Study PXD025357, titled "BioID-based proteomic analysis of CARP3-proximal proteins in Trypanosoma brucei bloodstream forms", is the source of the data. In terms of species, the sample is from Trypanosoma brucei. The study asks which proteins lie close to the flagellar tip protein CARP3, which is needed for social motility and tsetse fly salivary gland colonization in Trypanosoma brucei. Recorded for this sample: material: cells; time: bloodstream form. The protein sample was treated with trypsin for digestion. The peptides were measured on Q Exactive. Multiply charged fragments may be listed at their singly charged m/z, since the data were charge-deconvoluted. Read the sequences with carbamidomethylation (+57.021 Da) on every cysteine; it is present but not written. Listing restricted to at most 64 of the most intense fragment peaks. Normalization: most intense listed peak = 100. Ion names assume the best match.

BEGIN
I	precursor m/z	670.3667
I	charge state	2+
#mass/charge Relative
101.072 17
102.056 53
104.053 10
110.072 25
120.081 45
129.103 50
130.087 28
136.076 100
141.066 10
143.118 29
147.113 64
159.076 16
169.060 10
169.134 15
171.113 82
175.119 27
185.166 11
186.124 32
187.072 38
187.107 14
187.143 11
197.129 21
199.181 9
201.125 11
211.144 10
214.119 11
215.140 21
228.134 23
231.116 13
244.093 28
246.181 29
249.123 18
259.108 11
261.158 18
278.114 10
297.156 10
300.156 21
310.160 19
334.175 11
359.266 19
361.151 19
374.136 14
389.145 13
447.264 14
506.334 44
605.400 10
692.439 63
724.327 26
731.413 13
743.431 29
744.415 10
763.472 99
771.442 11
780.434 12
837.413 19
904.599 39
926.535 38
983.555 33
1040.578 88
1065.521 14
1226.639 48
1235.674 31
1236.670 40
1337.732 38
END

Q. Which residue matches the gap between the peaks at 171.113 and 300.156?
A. A gap of 129.043 fits glutamate (E), residue mass 129.043.

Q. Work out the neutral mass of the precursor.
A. With 1.00728 as the proton mass, (m/z − 1.00728) × 2 = 1338.719 Da.

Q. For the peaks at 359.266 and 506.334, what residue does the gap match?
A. A difference of 147.068 is observed; it matches phenylalanine (F), residue mass 147.068.

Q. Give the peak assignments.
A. 147.113 y1 +K | 246.181 y2 +V | 359.266 y3 +L | 506.334 y4 +F | 605.400 y5 +V | 692.439 y6 +S | 763.472 y7 +A | 926.535 y8 +Y | 983.555 y9 +G | 1040.578 y10 +G | 1226.639 y12 +GE | 171.113 b2 +LG | 300.156 b3 +E | 129.103 y1-H2O | 130.087 y1-NH3 | 143.118 a2 | 141.066 internal-AS-H2O | 159.076 internal-AS | 169.060 internal-GE-H2O | 187.072 internal-GE | 187.107 internal-SV | 244.093 internal-GEG | 261.158 internal-FL | 278.114 internal-GGY | 334.175 internal-SVF | 102.056 imm E | 120.081 imm F | 136.076 imm Y

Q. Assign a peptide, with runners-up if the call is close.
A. LGEGGYASVFLVK
Confidence: firm

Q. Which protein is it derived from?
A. Protein kinase, putative (Tb10.70.3410, Q38BL0), residues 29 to 41.

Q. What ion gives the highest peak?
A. The peak at m/z 136.076 belongs to imm Y, i.e. the immonium ion of tyrosine.

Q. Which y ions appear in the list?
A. y1, y2, y3, y4, y5, y6, y7, y8, y9, y10 and y12.

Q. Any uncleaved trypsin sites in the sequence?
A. Count: 0.